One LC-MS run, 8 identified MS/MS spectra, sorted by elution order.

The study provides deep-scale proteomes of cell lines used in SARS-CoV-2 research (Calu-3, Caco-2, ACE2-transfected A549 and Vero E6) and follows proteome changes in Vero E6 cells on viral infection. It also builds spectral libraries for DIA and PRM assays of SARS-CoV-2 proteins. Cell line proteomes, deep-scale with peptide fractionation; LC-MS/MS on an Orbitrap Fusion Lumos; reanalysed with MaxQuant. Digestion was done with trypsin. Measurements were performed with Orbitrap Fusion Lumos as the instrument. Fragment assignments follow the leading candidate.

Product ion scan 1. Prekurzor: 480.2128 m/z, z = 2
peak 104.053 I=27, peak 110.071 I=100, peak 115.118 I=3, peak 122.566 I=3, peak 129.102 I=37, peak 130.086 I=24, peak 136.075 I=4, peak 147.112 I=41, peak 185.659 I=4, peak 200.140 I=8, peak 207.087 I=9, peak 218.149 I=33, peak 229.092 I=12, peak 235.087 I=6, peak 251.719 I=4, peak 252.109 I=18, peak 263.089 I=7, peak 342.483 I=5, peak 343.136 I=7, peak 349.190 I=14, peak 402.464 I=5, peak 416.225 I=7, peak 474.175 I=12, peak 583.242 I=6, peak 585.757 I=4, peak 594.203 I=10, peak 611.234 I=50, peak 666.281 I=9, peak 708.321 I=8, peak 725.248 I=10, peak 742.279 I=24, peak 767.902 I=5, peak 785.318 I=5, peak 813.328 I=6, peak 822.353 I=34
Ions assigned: {"104.05": "immonium M", "110.07": "immonium H", "129.10": "y1-H2O", "130.09": "y1-NH3", "147.11": "y1", "200.14": "y2-H2O", "218.15": "y2", "229.09": "internal NN", "252.11": "b2", "263.09": "internal MM", "343.14": "internal NNN", "349.19": "y3", "474.18": "internal NNNM", "583.24": "a5", "594.20": "b5-NH3", "611.23": "b5", "708.32": "y6", "725.25": "b6-NH3", "742.28": "b6", "822.35": "y7"}
Possible sequences:
  HNNNMMAK | 0.99
Modifications: none
Precursor error: -0.3 ppm
Order not fixed by the main ion series: N3-M5

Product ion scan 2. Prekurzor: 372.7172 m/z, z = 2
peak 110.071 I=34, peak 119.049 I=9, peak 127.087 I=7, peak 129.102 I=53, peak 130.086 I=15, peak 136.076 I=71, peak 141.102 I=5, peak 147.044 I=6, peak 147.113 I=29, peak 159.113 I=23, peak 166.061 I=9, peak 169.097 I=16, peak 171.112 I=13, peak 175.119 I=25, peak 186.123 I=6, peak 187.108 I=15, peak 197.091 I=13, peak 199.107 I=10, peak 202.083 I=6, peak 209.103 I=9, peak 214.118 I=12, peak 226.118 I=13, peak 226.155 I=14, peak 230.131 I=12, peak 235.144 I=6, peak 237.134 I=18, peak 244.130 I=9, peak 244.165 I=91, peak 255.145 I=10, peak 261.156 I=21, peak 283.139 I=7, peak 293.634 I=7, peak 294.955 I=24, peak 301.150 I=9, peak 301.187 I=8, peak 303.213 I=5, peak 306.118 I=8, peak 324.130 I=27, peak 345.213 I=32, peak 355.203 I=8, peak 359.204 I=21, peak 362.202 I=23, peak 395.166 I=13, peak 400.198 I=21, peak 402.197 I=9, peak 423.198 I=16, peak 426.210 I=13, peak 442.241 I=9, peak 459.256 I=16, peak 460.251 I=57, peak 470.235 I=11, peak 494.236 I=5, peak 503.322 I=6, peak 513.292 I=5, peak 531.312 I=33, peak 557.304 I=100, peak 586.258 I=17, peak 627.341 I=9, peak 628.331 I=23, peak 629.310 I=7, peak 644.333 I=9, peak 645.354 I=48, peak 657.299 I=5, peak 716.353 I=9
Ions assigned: {"129.10": "y1-H2O", "130.09": "y1-NH3", "147.11": "y1", "186.12": "a2", "197.09": "b2-NH3", "214.12": "b2", "226.16": "y2-H2O", "244.17": "y2", "283.14": "b3-H2O", "301.15": "b3", "345.21": "y3", "402.20": "internal NSVT", "531.31": "y5", "627.34": "y6-H2O", "628.33": "y6-NH3", "645.35": "y6"}
Possible sequences:
  VNSVTPK | 0.99
Modifications: none
Precursor error: +2.8 ppm
Order not fixed by the main ion series: none

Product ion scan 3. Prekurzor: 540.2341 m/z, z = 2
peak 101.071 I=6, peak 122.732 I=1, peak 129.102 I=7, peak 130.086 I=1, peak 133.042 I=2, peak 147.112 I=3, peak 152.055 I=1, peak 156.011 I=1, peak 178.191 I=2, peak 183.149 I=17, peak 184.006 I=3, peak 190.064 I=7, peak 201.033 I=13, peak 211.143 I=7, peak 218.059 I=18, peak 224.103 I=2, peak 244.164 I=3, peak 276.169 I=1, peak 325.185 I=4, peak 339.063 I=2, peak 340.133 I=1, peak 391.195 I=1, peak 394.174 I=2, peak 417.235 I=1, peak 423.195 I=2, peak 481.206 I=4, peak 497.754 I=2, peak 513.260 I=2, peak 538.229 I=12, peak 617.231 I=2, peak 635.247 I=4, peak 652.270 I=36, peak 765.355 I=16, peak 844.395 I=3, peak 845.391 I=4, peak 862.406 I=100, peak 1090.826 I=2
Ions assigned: {"129.10": "y1-H2O", "130.09": "y1-NH3", "133.04": "immonium C(cam)", "147.11": "y1", "183.15": "internal PL-CO", "190.06": "a2", "211.14": "internal PL", "218.06": "b2", "325.19": "internal PLN", "394.17": "y3", "423.20": "y8-NH3²⁺", "481.21": "y4", "538.23": "y5", "635.25": "y6-NH3", "652.27": "y6", "765.36": "y7", "844.40": "y8-H2O", "862.41": "y8"}
Possible sequences:
  GC[Carbamidomethyl]PLNGSC[Carbamidomethyl]SK | 0.99
Modifications: carbamidomethylation on C2 and carbamidomethylation on C8
Precursor error: +0.1 ppm
Order not fixed by the main ion series: G1-C2, C8-S9

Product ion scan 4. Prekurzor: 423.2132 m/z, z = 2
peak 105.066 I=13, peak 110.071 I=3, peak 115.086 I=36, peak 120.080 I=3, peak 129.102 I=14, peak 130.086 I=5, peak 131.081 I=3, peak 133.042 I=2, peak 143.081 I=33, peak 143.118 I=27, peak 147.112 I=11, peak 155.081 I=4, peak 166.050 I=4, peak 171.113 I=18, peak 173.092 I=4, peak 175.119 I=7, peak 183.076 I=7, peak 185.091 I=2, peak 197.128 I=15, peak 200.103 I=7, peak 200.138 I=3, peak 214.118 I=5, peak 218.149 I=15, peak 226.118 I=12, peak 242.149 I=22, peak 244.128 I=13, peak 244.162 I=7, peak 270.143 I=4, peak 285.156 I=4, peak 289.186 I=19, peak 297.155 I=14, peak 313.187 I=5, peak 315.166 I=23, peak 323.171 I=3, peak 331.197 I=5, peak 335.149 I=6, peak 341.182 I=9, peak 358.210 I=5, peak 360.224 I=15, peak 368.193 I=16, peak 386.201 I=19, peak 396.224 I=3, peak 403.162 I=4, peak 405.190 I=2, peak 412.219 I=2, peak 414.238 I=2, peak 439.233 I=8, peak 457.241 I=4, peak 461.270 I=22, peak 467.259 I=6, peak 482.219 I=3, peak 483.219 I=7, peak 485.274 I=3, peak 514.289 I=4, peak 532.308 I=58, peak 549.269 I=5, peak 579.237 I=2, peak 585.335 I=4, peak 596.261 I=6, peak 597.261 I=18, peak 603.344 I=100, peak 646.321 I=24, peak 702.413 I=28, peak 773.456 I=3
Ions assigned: {"129.10": "y1-H2O", "130.09": "y1-NH3", "147.11": "y1", "183.08": "b2-NH3", "200.10": "b2", "244.16": "y2", "297.16": "b3", "313.19": "y3-H2O", "331.20": "y3", "549.27": "y5", "646.32": "y6"}
Possible sequences:
  AQPSMSPK | 0.90
Modifications: none
Precursor error: +0.7 ppm
Order not fixed by the main ion series: A1-Q2, S4-M5

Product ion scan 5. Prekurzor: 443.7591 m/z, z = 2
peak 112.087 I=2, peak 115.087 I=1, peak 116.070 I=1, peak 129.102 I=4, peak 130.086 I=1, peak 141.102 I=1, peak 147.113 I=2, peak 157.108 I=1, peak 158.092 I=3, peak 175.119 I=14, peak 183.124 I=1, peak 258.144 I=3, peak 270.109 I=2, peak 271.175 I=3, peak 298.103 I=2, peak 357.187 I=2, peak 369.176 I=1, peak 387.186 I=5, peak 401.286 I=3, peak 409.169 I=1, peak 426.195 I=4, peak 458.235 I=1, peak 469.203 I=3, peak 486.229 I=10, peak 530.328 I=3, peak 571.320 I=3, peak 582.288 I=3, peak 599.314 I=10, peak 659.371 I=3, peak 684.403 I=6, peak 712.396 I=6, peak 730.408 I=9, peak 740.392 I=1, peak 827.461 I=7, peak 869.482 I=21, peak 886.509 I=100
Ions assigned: {"112.09": "immonium R-NH3", "157.11": "y1-H2O", "158.09": "y1-NH3", "175.12": "y1", "271.18": "y2-NH3", "357.19": "b3", "401.29": "y3", "458.24": "a4", "469.20": "b4-NH3", "486.23": "b4", "530.33": "y4", "571.32": "a5", "582.29": "b5-NH3", "599.31": "b5", "659.37": "y5", "684.40": "a6", "712.40": "b6", "730.41": "y6", "886.51": "precursor"}
Possible sequences:
  RAEEILR | 0.99
Modifications: none
Precursor error: +0.5 ppm
Order not fixed by the main ion series: none

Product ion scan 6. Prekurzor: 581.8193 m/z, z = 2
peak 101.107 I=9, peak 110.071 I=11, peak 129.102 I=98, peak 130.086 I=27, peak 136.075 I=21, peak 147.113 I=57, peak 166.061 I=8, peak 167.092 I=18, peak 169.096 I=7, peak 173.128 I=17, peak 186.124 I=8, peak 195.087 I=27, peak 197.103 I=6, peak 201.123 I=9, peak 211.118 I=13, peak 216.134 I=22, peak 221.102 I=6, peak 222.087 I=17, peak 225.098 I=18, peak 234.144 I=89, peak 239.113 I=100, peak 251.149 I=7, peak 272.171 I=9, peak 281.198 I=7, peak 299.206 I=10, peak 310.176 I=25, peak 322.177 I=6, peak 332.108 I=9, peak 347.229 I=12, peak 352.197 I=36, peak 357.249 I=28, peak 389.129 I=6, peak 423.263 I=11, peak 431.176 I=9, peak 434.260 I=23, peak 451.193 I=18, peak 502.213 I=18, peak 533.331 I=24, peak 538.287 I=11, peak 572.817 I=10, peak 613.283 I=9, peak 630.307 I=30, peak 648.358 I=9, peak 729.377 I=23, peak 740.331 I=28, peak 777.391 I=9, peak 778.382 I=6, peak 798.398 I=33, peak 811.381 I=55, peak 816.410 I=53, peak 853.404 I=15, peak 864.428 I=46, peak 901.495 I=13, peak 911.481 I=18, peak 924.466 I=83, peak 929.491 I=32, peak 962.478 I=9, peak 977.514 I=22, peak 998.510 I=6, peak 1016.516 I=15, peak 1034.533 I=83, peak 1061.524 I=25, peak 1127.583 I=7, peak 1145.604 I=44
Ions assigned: {"101.11": "a1", "129.10": "y1-H2O", "130.09": "y1-NH3", "147.11": "y1", "169.10": "b2-NH3", "173.13": "internal LS-CO", "186.12": "b2", "201.12": "internal LS", "216.13": "y2-H2O", "234.14": "y2", "281.20": "b3-H2O", "299.21": "b3", "332.11": "internal SED", "347.23": "y3", "431.18": "internal SEDV", "434.26": "y4", "533.33": "y5", "572.82": "precursor-H2O²⁺", "613.28": "b6-NH3", "630.31": "b6", "648.36": "y6", "729.38": "b7", "777.39": "y7", "798.40": "b8-H2O", "816.41": "b8", "864.43": "y8", "901.50": "a9", "911.48": "b9-H2O", "929.49": "b9", "977.51": "y9", "998.51": "b10-H2O", "1016.52": "b10", "1034.53": "y10"}
Possible sequences:
  KGLSEDVSISK | 0.99
Modifications: none
Precursor error: -0.1 ppm
Order not fixed by the main ion series: none

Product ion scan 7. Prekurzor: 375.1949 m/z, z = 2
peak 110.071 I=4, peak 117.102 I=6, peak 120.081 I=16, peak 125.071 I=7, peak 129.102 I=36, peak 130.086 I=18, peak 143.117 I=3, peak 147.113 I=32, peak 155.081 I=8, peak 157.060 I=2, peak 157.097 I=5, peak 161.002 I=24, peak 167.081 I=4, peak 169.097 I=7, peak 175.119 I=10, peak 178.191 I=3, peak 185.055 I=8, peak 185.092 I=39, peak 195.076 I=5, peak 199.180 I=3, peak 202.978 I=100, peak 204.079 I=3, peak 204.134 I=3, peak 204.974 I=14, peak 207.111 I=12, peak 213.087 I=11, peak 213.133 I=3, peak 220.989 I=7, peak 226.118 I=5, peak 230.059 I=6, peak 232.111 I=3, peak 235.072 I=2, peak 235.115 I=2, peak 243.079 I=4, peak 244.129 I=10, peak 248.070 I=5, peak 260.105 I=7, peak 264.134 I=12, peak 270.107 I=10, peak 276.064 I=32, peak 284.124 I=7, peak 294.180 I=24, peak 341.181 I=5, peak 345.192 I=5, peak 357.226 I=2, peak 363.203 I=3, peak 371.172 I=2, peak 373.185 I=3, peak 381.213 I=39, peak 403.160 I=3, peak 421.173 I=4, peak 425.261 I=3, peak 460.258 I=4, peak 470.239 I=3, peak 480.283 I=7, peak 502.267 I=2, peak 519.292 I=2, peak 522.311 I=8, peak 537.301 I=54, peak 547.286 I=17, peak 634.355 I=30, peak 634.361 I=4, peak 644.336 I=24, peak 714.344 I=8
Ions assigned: {"120.08": "immonium F", "129.10": "y1-H2O", "130.09": "y1-NH3", "147.11": "y1", "185.09": "a2", "195.08": "b2-H2O", "213.09": "b2", "226.12": "internal GVS-H2O", "244.13": "internal GVS", "270.11": "b3", "294.18": "y2", "341.18": "internal PGVS", "363.20": "y3-H2O", "381.21": "y3", "480.28": "y4", "519.29": "y5-H2O", "537.30": "y5", "634.36": "y6"}
Possible sequences:
  DPGVSFK | 0.99
Modifications: none
Precursor error: -0.4 ppm
Order not fixed by the main ion series: none

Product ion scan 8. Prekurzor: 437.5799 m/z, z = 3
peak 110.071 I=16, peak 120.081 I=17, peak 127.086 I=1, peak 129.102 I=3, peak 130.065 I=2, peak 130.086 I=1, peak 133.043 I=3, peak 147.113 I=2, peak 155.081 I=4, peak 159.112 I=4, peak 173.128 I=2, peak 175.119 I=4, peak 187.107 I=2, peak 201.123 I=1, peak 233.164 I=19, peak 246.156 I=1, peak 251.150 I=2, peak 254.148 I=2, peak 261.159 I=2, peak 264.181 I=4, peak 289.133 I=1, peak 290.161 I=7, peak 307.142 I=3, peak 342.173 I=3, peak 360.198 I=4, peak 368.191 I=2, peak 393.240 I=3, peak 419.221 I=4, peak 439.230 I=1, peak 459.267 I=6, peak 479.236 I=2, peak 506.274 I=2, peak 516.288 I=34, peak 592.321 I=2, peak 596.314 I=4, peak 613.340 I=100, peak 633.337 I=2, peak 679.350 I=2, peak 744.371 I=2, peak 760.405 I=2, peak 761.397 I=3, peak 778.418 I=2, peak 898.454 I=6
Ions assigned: {"110.07": "immonium H", "129.10": "y1-H2O", "130.09": "y1-NH3", "133.04": "immonium C(cam)", "147.11": "y1", "173.13": "a2", "201.12": "b2", "289.13": "y2-H2O", "307.14": "y2", "506.27": "y8²⁺", "633.34": "y5", "744.37": "y6-NH3", "761.40": "y6", "898.45": "y7"}
Possible sequences:
  ISVLHQNVLC[Carbamidomethyl]K | 0.90
Modifications: carbamidomethylation on C10
Precursor error: +0.2 ppm
Order not fixed by the main ion series: I1-S2, N7-L9